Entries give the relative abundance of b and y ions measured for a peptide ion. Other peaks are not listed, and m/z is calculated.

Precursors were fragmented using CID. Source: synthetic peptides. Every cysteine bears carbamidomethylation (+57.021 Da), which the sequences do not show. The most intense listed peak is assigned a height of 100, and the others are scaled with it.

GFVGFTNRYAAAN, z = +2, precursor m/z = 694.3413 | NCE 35
204.098 : 3.9 (y2); 205.097 : 1.1 (b2); 275.135 : 10.4 (y3); 304.166 : 2.6 (b3); 333.172 : 1.2 (y6^2); 346.172 : 4.9 (y4); 361.187 : 2.3 (b4); 390.193 : 0.4 (y7^2); 440.227 : 0.5 (b8^2); 508.255 : 6.8 (b5)
509.235 : 8.5 (y5); 514.251 : 1.2 (y9^2); 521.759 : 1.3 (b9^2); 542.762 : 1.9 (y10^2); 557.277 : 8.3 (b10^2); 592.796 : 55.6 (b11^2); 609.303 : 4.7 (b6); 628.315 : 100.0 (b12^2); 665.337 : 6.2 (y6); 723.346 : 1.7 (b7)
779.379 : 8.5 (y7); 879.447 : 14.7 (b8); 880.427 : 23.0 (y8); 1027.496 : 6.6 (y9); 1042.510 : 18.0 (b9); 1084.517 : 14.6 (y10); 1113.548 : 47.1 (b10); 1184.585 : 41.2 (b11); 1255.622 : 19.5 (b12); 1330.654 : 0.1 (y12)

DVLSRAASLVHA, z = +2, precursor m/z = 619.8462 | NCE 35
215.103 : 0.6 (b2); 227.114 : 17.8 (y2); 299.171 : 1.6 (y6^2); 326.182 : 4.5 (y3); 328.187 : 0.4 (b3); 357.201 : 0.2 (b7^2); 400.717 : 0.7 (b8^2); 415.219 : 0.3 (b4); 439.266 : 1.8 (y4); 456.257 : 1.2 (y9^2)
457.259 : 1.8 (b9^2); 506.793 : 2.6 (b10^2); 512.799 : 2.9 (y10^2); 526.298 : 5.0 (y5); 562.333 : 22.0 (y11^2); 571.320 : 1.8 (b5); 575.322 : 46.3 (b11^2); 597.336 : 2.7 (y6); 642.357 : 1.1 (b6); 668.373 : 1.8 (y7)
713.394 : 6.3 (b7); 800.426 : 4.5 (b8); 824.474 : 0.8 (y8); 911.506 : 1.8 (y9); 913.510 : 20.6 (b9); 1012.579 : 100.0 (b10); 1024.590 : 1.5 (y10); 1123.658 : 0.1 (y11); 1149.637 : 0.1 (b11)

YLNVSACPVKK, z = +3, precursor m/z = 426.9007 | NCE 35
138.108 : 0.1 (y2^2); 147.113 : 0.5 (y1); 236.168 : 0.6 (y4^2); 275.208 : 0.3 (y2); 277.155 : 9.5 (b2); 316.183 : 1.5 (y5^2); 351.702 : 1.8 (y6^2); 374.276 : 0.4 (y3); 391.198 : 2.3 (b3); 395.218 : 8.6 (y7^2)
444.752 : 4.6 (y8^2); 471.329 : 4.9 (y4); 490.266 : 1.4 (b4); 501.774 : 100.0 (y9^2); 558.316 : 11.6 (y10^2); 566.795 : 0.2 (b10^2); 577.298 : 0.4 (b5); 631.360 : 1.6 (y5); 648.335 : 0.6 (b6); 702.397 : 1.1 (y6)
789.429 : 5.1 (y7); 808.366 : 0.1 (b7); 888.497 : 0.1 (y8); 1002.540 : 0.1 (y9); 1004.487 : 0.1 (b9)

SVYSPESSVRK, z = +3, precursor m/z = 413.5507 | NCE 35
147.113 : 0.1 (y1); 152.111 : 0.1 (y2^2); 187.108 : 7.3 (b2); 245.161 : 0.1 (y4^2); 288.677 : 0.4 (y5^2); 303.214 : 0.1 (y2); 350.171 : 0.4 (b3); 353.198 : 0.1 (y6^2); 401.725 : 2.1 (y7^2); 437.203 : 0.1 (b4)
445.241 : 2.8 (y8^2); 489.314 : 0.1 (y4); 526.772 : 100.0 (y9^2); 534.256 : 0.2 (b5); 576.306 : 0.7 (y10^2); 576.346 : 0.7 (y5); 663.298 : 0.1 (b6); 705.389 : 0.1 (y6); 750.330 : 0.1 (b7); 802.442 : 0.1 (y7)
889.474 : 0.1 (y8); 936.431 : 0.1 (b9)

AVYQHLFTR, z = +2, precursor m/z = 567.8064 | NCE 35
171.113 : 1.7 (b2); 175.119 : 4.7 (y1); 276.167 : 6.9 (y2); 300.150 : 0.6 (b5^2); 334.176 : 5.1 (b3); 337.193 : 11.0 (y5^2); 356.692 : 0.9 (b6^2); 401.222 : 1.5 (y6^2); 423.235 : 25.9 (y3); 430.227 : 1.1 (b7^2)
462.235 : 2.6 (b4); 482.754 : 100.0 (y7^2); 532.288 : 9.9 (y8^2); 536.319 : 34.2 (y4); 599.294 : 8.1 (b5); 673.378 : 51.3 (y5); 712.378 : 15.8 (b6); 801.437 : 18.8 (y6); 859.446 : 6.0 (b7); 960.494 : 5.7 (b8)
964.500 : 22.8 (y7); 1063.568 : 0.2 (y8)

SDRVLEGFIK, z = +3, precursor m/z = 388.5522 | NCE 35
130.602 : 4.2 (y2^2); 147.113 : 10.6 (y1); 180.087 : 1.1 (b3^2); 203.066 : 6.7 (b2); 204.136 : 2.2 (y3^2); 229.622 : 4.0 (b4^2); 232.647 : 5.5 (y4^2); 260.197 : 6.5 (y2); 286.164 : 60.7 (b5^2); 297.168 : 6.3 (y5^2)
350.685 : 41.8 (b6^2); 353.710 : 23.4 (y6^2); 359.167 : 6.0 (b3); 379.196 : 5.4 (b7^2); 403.245 : 0.8 (y7^2); 407.265 : 7.8 (y3); 452.730 : 4.7 (b8^2); 458.236 : 31.4 (b4); 464.287 : 93.3 (y4); 481.295 : 26.0 (y8^2)
509.272 : 3.3 (b9^2); 538.809 : 14.2 (y9^2); 571.320 : 28.1 (b5); 593.329 : 100.0 (y5); 700.362 : 3.8 (b6); 706.413 : 6.6 (y6); 757.384 : 0.9 (b7); 805.482 : 0.2 (y7); 904.452 : 1.8 (b8)

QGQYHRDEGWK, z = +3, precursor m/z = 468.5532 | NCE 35
147.113 : 6.6 (y1); 167.100 : 0.1 (y2^2); 186.087 : 1.8 (b2); 195.610 : 0.4 (y3^2); 260.132 : 0.2 (y4^2); 307.638 : 0.3 (b5^2); 314.146 : 1.8 (b3); 317.645 : 0.6 (y5^2); 333.192 : 2.9 (y2); 385.688 : 5.6 (b6^2)
390.214 : 71.3 (y3); 395.696 : 25.1 (y6^2); 443.202 : 100.0 (b7^2); 507.723 : 3.8 (b8^2); 519.256 : 29.5 (y4); 536.234 : 8.7 (b9^2); 545.757 : 30.9 (y8^2); 609.786 : 19.3 (y9^2); 614.268 : 4.4 (b5); 629.273 : 32.7 (b10^2)
634.283 : 7.9 (y5); 638.297 : 20.0 (y10^2); 790.384 : 0.6 (y6); 927.443 : 0.1 (y7); 1014.439 : 0.1 (b8); 1071.460 : 0.1 (b9); 1090.506 : 0.2 (y8)

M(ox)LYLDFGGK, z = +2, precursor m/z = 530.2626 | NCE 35
204.134 : 0.9 (y2); 261.127 : 30.7 (b2); 261.156 : 30.7 (y3); 262.129 : 3.5 (y5^2); 400.203 : 1.9 (y7^2); 408.224 : 23.0 (y4); 424.190 : 34.6 (b3); 456.745 : 0.5 (y8^2); 523.251 : 20.6 (y5); 537.274 : 1.8 (b4)
636.335 : 52.2 (y6); 652.301 : 12.2 (b5); 799.370 : 100.0 (b6); 799.398 : 100.0 (y7); 856.391 : 0.9 (b7); 912.483 : 4.2 (y8); 913.412 : 3.4 (b8)

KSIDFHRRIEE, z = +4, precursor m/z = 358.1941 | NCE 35
148.060 : 1.7 (y1); 165.113 : 0.1 (b3^2); 216.134 : 0.1 (b2); 222.626 : 0.1 (b4^2); 234.801 : 0.1 (y5^3); 243.462 : 0.1 (b6^3); 280.488 : 1.9 (y6^3); 295.496 : 0.1 (b7^3); 296.160 : 0.1 (b5^2); 329.218 : 0.5 (b3)
329.510 : 100.0 (y7^3); 351.698 : 0.7 (y5^2); 364.690 : 0.1 (b6^2); 367.853 : 0.3 (y8^3); 390.187 : 0.1 (y3); 405.547 : 0.9 (y9^3); 420.228 : 7.6 (y6^2); 434.558 : 11.4 (y10^3); 444.245 : 9.5 (b4); 493.762 : 2.4 (y7^2)
520.791 : 0.1 (b8^2); 546.288 : 0.1 (y4); 551.275 : 4.3 (y8^2); 607.817 : 0.3 (y9^2); 651.333 : 0.1 (y10^2); 702.389 : 0.1 (y5)

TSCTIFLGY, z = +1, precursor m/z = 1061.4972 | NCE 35
349.118 : 1.2 (b3); 352.187 : 0.5 (y3); 450.165 : 1.6 (b4); 499.255 : 9.0 (y4); 563.249 : 20.7 (b5); 612.339 : 6.1 (y5); 710.318 : 34.7 (b6); 713.387 : 6.9 (y6); 823.402 : 100.0 (b7); 873.417 : 7.8 (y7)
880.423 : 73.3 (b8); 960.450 : 0.7 (y8)

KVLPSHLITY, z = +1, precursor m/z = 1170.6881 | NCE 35
341.255 : 0.4 (b3); 396.213 : 0.1 (y3); 438.307 : 0.5 (b4); 509.297 : 0.4 (y4); 525.340 : 1.2 (b5); 646.356 : 8.5 (y5); 662.398 : 15.2 (b6); 733.388 : 1.8 (y6); 775.482 : 52.1 (b7); 830.441 : 55.9 (y7)
888.567 : 100.0 (b8); 943.525 : 32.8 (y8); 989.614 : 70.4 (b9); 1042.593 : 9.0 (y9)

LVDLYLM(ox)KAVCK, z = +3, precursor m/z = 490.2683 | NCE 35
147.113 : 0.1 (y1); 213.160 : 7.2 (b2); 303.176 : 0.1 (y5^2); 307.143 : 0.2 (y2); 328.187 : 1.4 (b3); 376.693 : 0.4 (y6^2); 406.212 : 0.5 (y3); 433.235 : 0.8 (y7^2); 441.271 : 0.4 (b4); 477.249 : 0.6 (y4)
496.778 : 0.1 (b8^2); 514.767 : 3.0 (y8^2); 532.296 : 0.3 (b9^2); 571.309 : 4.9 (y9^2); 581.831 : 0.1 (b10^2); 604.334 : 0.5 (b5); 605.344 : 0.2 (y5); 628.823 : 100.0 (y10^2); 661.846 : 0.1 (b11^2); 678.357 : 7.8 (y11^2)
717.418 : 0.1 (b6); 752.379 : 0.1 (y6); 864.454 : 0.1 (b7); 865.463 : 0.1 (y7); 1028.527 : 0.1 (y8); 1063.586 : 0.1 (b9); 1162.654 : 0.1 (b10)

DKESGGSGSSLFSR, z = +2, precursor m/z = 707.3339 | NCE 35
244.129 : 8.8 (b2); 262.151 : 5.5 (y2); 331.143 : 1.3 (b7^2); 373.172 : 22.5 (b3); 377.198 : 0.1 (y7^2); 403.170 : 0.3 (b9^2); 409.219 : 12.1 (y3); 420.714 : 0.1 (y8^2); 449.225 : 0.2 (y9^2); 460.204 : 9.1 (b4)
503.228 : 0.5 (b11^2); 517.225 : 6.0 (b5); 521.252 : 1.2 (y11^2); 522.303 : 5.5 (y4); 574.247 : 3.8 (b6); 576.762 : 0.5 (b12^2); 585.773 : 0.7 (y12^2); 609.336 : 11.6 (y5); 620.278 : 0.1 (b13^2); 649.820 : 73.4 (y13^2)
661.279 : 7.8 (b7); 696.367 : 8.8 (y6); 718.300 : 1.4 (b8); 753.389 : 29.0 (y7); 805.332 : 3.8 (b9); 840.421 : 19.8 (y8); 892.364 : 1.3 (b10); 897.442 : 28.5 (y9); 954.464 : 52.4 (y10); 1005.448 : 6.0 (b11)
1041.496 : 100.0 (y11); 1152.517 : 11.9 (b12); 1170.539 : 54.3 (y12); 1239.549 : 2.2 (b13)

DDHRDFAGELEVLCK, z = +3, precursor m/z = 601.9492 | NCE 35
231.061 : 1.0 (b2); 260.152 : 0.5 (y4^2); 262.614 : 1.1 (b4^2); 307.143 : 15.1 (y2); 320.128 : 8.2 (b5^2); 368.120 : 1.7 (b3); 381.215 : 10.6 (y6^2); 393.662 : 18.9 (b6^2); 420.228 : 30.2 (y3); 429.180 : 44.4 (b7^2)
457.691 : 17.8 (b8^2); 474.247 : 2.8 (y8^2); 509.766 : 3.0 (y9^2); 519.296 : 45.4 (y4); 522.213 : 100.0 (b9^2); 524.221 : 3.4 (b4); 578.755 : 40.9 (b10^2); 583.300 : 21.2 (y10^2); 639.248 : 5.3 (b5); 643.276 : 62.7 (b11^2)
648.339 : 62.8 (y5); 692.810 : 36.8 (b12^2); 718.864 : 9.9 (y12^2); 749.352 : 18.1 (b13^2); 761.423 : 43.7 (y6); 786.317 : 8.7 (b6); 787.393 : 12.8 (y13^2); 829.367 : 23.8 (b14^2); 844.907 : 1.7 (y14^2); 857.354 : 12.9 (b7)
890.465 : 8.7 (y7); 914.375 : 4.9 (b8); 947.487 : 32.8 (y8); 1018.524 : 6.5 (y9); 1043.418 : 12.1 (b9); 1156.502 : 1.8 (b10); 1165.592 : 1.1 (y10); 1280.619 : 0.2 (y11); 1285.544 : 1.2 (b11); 1384.613 : 0.2 (b12)
1497.697 : 0.2 (b13)